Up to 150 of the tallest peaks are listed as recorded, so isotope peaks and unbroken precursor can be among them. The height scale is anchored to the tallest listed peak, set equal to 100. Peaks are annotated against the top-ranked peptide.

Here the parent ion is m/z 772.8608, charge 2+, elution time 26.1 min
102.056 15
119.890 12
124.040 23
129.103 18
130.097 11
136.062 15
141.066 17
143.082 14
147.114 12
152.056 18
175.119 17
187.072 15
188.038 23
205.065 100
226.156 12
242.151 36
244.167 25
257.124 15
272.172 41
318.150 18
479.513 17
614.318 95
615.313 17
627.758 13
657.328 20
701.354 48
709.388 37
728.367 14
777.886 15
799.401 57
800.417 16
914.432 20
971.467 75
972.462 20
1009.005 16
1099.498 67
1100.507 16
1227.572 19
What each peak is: imm E (102.06); b2-CH4SO (141.07); AA internal (143.08); y1 (175.12); DA internal (187.07); b2 (205.07); LQ internal (242.15); QQ internal (257.12); y2 (272.17); b3 (318.15); y5 (657.33); y6 (728.37); y7 (799.40); y8 (914.43); y9 (971.47); y9 M+1 (972.46); y10 (1099.50); y10 M+1 (1100.51); y11 (1227.57)
Plausible peptides:
1. GM[+15.9949]LQQGDAAEQQPR, probability 99%
PTMs: oxidation on M2 | Elemental formula: C61H101N21O24S | Precursor mass error: +1.4 ppm | Explained intensity: 57% | Bonds covered: 10 of 13 | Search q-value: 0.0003 | Protein match: Septin-interacting protein 1 (sip1, Q9Y103) | Position in protein: 476-489 | Neutral mass: 1543.707 Da | Stretches of unproven order: G1-M2, E10-Q12

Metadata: Species: Drosophila melanogaster. Digestion protease: trypsin. Instrument used: Q Exactive. Fragmentation used: HCD.